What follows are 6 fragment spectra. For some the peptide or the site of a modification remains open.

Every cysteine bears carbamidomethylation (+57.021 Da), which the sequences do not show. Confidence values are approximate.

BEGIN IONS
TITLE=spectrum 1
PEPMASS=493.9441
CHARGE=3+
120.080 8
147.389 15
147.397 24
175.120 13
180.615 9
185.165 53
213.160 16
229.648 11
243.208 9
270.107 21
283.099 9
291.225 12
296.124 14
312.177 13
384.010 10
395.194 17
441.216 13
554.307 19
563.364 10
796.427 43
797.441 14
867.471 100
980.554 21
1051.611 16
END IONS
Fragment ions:
* 175.120 = y1 +R
* 312.177 = y2 +H
* 441.216 = y3 +E
* 554.307 = y4 +I
* 796.427 = y6 +EL
* 867.471 = y7 +A
* 980.554 = y8 +L
* 213.160 = b2 +VL
* 185.165 = a2
Best candidate: VLDTALAELIEHR
Assignment confidence: 0.99
Mods: none | Precursor error: +0.8 ppm | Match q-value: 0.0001 | From protein: Trichoplein keratin filament-binding protein-like (LOC113502993, A0A7E5WIN5) | Location: 330-342 | Species: Trichoplusia ni | Order not shown by the fragments: V1-L2, D3-A5, E8-L9

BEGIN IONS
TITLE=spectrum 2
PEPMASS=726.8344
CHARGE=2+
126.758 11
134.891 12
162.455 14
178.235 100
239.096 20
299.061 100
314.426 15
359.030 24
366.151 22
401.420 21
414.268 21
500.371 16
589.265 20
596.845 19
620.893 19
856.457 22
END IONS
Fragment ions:
* 414.268 = y4
* 856.457 = y10
* 366.151 = b3 +MYA
Best candidate: MYAACGADGAAPAVK
Assignment confidence: 0.60

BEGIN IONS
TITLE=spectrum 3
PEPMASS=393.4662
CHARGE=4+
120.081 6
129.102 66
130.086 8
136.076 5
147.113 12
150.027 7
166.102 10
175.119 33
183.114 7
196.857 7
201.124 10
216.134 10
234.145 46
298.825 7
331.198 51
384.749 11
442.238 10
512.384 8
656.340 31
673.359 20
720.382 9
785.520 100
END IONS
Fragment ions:
* 147.113 = y1 +K
* 234.145 = y2 +S
* 331.198 = y3 +P
* 166.102 = y3++
* 656.340 = b6
* 129.102 = y1-H2O
* 130.086 = y1-NH3
* 216.134 = y2-H2O
Best candidate: KEGNNIKVEVEPSK
Assignment confidence: 0.90
Mods: none | Precursor error: -0.3 ppm | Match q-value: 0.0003 | From protein: Dihydrolipoyl dehydrogenase (LOC113502406, A0A7E5WGD2) | Location: 270-283 | Species: Trichoplusia ni | Order not shown by the fragments: K1-I6, K7-E11

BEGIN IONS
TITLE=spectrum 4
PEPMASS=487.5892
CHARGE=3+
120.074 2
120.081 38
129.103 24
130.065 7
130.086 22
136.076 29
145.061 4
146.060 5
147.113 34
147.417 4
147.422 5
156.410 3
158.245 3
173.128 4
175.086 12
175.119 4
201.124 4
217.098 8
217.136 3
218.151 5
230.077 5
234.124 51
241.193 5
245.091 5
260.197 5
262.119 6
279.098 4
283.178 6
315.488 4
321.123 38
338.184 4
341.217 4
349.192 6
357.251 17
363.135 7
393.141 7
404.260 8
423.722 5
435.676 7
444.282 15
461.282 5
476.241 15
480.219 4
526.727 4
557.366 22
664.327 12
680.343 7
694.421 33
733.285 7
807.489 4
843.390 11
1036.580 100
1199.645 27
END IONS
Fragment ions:
* 147.113 = y1 +K
* 260.197 = y2 +L
* 357.251 = y3 +P
* 444.282 = y4 +S
* 557.366 = y5 +L
* 694.421 = y6 +H
* 404.260 = y7++ +L
* 461.282 = y8++ +N
* 1036.580 = y9 +D
* 1199.645 = y10 +Y
* 262.119 = b2 +NF
* 129.103 = y1-H2O
* 130.086 = y1-NH3
* 245.091 = b2-NH3
* 234.124 = a2
* 173.128 = int(LS-CO)
* 201.124 = int(LS)
* 230.077 = int(DN)
* 279.098 = int(YD)
* 338.184 = int(HLS)
* 393.141 = int(YDN)
* 480.219 = int(DNLH)
* 120.081 = F immonium
* 136.076 = Y immonium
Best candidate: NFYDNLHLSPLK
Assignment confidence: 0.99
Mods: none | Precursor error: -0.1 ppm | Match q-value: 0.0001 | Order not shown by the fragments: N1-F2

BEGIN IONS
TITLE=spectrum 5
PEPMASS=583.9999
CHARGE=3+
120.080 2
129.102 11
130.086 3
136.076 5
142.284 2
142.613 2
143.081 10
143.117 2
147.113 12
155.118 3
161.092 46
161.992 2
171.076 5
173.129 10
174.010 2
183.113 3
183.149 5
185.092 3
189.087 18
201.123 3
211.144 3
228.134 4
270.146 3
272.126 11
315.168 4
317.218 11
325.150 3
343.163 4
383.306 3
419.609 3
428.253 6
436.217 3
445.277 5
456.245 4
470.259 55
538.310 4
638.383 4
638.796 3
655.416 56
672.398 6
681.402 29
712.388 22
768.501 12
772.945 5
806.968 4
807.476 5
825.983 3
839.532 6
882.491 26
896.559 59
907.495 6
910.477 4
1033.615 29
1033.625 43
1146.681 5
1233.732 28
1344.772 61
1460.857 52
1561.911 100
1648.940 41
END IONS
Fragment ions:
* 147.113 = y1 +K
* 317.218 = y3 +GL
* 445.277 = y4 +Q
* 655.416 = y6 +PI
* 768.501 = y7 +L
* 839.532 = y8 +A
* 896.559 = y9 +G
* 1033.615 = y10 +H
* 1233.732 = y12 +SL
* 681.402 = y13++ +Q
* 1460.857 = y14 +V
* 1561.911 = y15 +T
* 1648.940 = y16 +S
* 189.087 = b2 +TS
* 129.102 = y1-H2O
* 130.086 = y1-NH3
* 428.253 = y4-NH3
* 638.383 = y6-NH3
* 1344.772 = y13-NH3
* 672.398 = y13-H2O++
* 772.945 = y15-NH3++
* 171.076 = b2-H2O
* 272.126 = b3-H2O
* 161.092 = a2
* 173.129 = int(TV-CO)
* 183.113 = int(TV-H2O)
* 183.149 = int(LP-CO)
* 201.123 = int(TV)
* 211.144 = int(LP)
* 228.134 = int(VQ)
* 315.168 = int(VQS)
Best candidate: TSTVQSLHGALPIQGLK
Assignment confidence: 0.99
Mods: none | Precursor error: -0.3 ppm | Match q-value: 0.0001 | From protein: Cytochrome b-c1 complex subunit Rieske, mitochondrial (LOC113493136, A0A7E5VEM5) | Location: 46-62 | Species: Trichoplusia ni | Order not shown by the fragments: S6-L7, P12-I13, G15-L16

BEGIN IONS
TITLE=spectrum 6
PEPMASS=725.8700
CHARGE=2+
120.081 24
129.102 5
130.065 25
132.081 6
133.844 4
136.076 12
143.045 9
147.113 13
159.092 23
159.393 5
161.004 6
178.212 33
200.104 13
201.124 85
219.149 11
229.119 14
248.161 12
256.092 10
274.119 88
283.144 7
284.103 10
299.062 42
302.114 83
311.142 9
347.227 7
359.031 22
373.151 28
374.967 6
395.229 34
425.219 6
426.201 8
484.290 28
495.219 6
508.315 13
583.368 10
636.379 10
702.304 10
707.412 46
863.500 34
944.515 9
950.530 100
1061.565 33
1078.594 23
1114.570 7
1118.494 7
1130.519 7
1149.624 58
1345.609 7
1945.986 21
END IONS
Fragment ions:
* 147.113 = y1 +K
* 248.161 = y2 +T
* 395.229 = y3 +F
* 508.315 = y4 +L
* 636.379 = y5 +Q
* 707.412 = y6 +A
* 863.500 = y8 +GV
* 950.530 = y9 +S
* 1078.594 = y10 +Q
* 1149.624 = y11 +A
* 302.114 = b2 +DW
* 373.151 = b3 +A
* 129.102 = y1-H2O
* 1061.565 = y10-NH3
* 284.103 = b2-H2O
* 274.119 = a2
* 200.104 = int(AQ)
* 120.081 = F immonium
* 159.092 = W immonium
Best candidate: DWAQSGVAQLFTK
Assignment confidence: 0.99
Mods: none | Precursor error: +0.2 ppm | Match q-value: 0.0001 | Order not shown by the fragments: D1-W2, G6-V7

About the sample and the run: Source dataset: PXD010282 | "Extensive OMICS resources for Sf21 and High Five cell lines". Species listed for the study: Spodoptera frugiperda and Trichoplusia ni. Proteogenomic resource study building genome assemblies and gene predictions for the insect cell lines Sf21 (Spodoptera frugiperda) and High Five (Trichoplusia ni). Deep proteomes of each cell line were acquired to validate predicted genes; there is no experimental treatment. Protein digestion was performed with trypsin. Peaks come from MaxQuant's processed lists, in which most multiply charged fragments are given as 1+.